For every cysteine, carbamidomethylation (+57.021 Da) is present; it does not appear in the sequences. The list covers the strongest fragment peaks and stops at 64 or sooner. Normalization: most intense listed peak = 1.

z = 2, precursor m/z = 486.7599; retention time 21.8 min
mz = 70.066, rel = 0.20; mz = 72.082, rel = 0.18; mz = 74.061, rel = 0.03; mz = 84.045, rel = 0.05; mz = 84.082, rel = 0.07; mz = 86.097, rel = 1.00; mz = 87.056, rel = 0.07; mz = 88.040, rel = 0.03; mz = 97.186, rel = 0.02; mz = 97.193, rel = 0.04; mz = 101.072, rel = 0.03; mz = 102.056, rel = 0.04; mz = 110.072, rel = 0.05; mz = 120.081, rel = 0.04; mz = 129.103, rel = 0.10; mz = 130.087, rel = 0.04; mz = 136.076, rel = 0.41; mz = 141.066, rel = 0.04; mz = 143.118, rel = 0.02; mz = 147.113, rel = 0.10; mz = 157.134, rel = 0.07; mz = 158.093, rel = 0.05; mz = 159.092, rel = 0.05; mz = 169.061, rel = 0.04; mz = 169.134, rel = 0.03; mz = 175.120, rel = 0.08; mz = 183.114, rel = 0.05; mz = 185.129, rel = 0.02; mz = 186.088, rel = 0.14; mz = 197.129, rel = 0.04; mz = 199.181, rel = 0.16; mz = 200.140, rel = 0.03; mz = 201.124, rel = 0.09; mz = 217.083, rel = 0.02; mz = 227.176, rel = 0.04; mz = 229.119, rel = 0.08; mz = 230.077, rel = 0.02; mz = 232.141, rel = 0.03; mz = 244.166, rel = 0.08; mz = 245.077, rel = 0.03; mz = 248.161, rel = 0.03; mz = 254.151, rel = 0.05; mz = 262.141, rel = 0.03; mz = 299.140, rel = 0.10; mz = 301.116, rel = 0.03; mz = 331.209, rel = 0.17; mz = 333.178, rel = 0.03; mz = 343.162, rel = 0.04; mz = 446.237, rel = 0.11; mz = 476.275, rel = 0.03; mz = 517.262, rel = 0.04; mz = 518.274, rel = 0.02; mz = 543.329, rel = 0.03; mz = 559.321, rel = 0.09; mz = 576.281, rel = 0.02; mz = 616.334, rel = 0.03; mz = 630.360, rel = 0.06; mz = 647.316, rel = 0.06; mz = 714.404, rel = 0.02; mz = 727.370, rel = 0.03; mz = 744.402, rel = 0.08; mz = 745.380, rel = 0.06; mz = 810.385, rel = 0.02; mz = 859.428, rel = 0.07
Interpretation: LDNAIDVGR (almost certain)
Elemental formula: C40H69N13O15 | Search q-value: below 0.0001 | Protein match: Juvenile hormone binding protein (Q94607) | Order taken from the database: none
Annotated peaks:
mz = 70.066, rel = 0.20, ion = ?; mz = 72.082, rel = 0.18, ion = imm. V; mz = 74.061, rel = 0.03, ion = ?; mz = 84.045, rel = 0.05, ion = ?; mz = 84.082, rel = 0.07, ion = ?; mz = 86.097, rel = 1.00, ion = imm. L/I; mz = 87.056, rel = 0.07, ion = imm. N; mz = 88.040, rel = 0.03, ion = imm. D; mz = 97.186, rel = 0.02, ion = ?; mz = 97.193, rel = 0.04, ion = ?; mz = 101.072, rel = 0.03, ion = ?; mz = 102.056, rel = 0.04, ion = ?; mz = 110.072, rel = 0.05, ion = ?; mz = 120.081, rel = 0.04, ion = ?; mz = 129.103, rel = 0.10, ion = ?; mz = 130.087, rel = 0.04, ion = ?; mz = 136.076, rel = 0.41, ion = ?; mz = 141.066, rel = 0.04, ion = ?; mz = 143.118, rel = 0.02, ion = ?; mz = 147.113, rel = 0.10, ion = ?; mz = 157.134, rel = 0.07, ion = internal-AI-CO; mz = 158.093, rel = 0.05, ion = y1-NH3; mz = 159.092, rel = 0.05, ion = ?; mz = 169.061, rel = 0.04, ion = ?; mz = 169.134, rel = 0.03, ion = ?; mz = 175.120, rel = 0.08, ion = y1; mz = 183.114, rel = 0.05, ion = ?; mz = 185.129, rel = 0.02, ion = internal-AI; mz = 186.088, rel = 0.14, ion = internal-NA; mz = 197.129, rel = 0.04, ion = ?; mz = 199.181, rel = 0.16, ion = ?; mz = 200.140, rel = 0.03, ion = ?; mz = 201.124, rel = 0.09, ion = a2; mz = 217.083, rel = 0.02, ion = ?; mz = 227.176, rel = 0.04, ion = ?; mz = 229.119, rel = 0.08, ion = b2; mz = 230.077, rel = 0.02, ion = internal-DN; mz = 232.141, rel = 0.03, ion = y2; mz = 244.166, rel = 0.08, ion = ?; mz = 245.077, rel = 0.03, ion = ?; mz = 248.161, rel = 0.03, ion = ?; mz = 254.151, rel = 0.05, ion = ?; mz = 262.141, rel = 0.03, ion = ?; mz = 299.140, rel = 0.10, ion = ?; mz = 301.116, rel = 0.03, ion = internal-DNA; mz = 331.209, rel = 0.17, ion = y3; mz = 333.178, rel = 0.03, ion = ?; mz = 343.162, rel = 0.04, ion = b3; mz = 446.237, rel = 0.11, ion = y4; mz = 476.275, rel = 0.03, ion = ?; mz = 517.262, rel = 0.04, ion = ?; mz = 518.274, rel = 0.02, ion = ?; mz = 543.329, rel = 0.03, ion = ?; mz = 559.321, rel = 0.09, ion = y5; mz = 576.281, rel = 0.02, ion = ?; mz = 616.334, rel = 0.03, ion = ?; mz = 630.360, rel = 0.06, ion = y6; mz = 647.316, rel = 0.06, ion = ?; mz = 714.404, rel = 0.02, ion = ?; mz = 727.370, rel = 0.03, ion = y7-NH3; mz = 744.402, rel = 0.08, ion = y7; mz = 745.380, rel = 0.06, ion = ?; mz = 810.385, rel = 0.02, ion = ?; mz = 859.428, rel = 0.07, ion = y8

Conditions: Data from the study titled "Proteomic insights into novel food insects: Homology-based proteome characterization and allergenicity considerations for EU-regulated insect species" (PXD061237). Six edible insect species were profiled by nanoflow LC-MS/MS to build homology-based protein databases and detect allergens. The design compares species rather than treatments. Recorded for this sample: material: dried whole insect powder. The enzyme used for digestion was trypsin. Mass spectrometer: Q Exactive HF.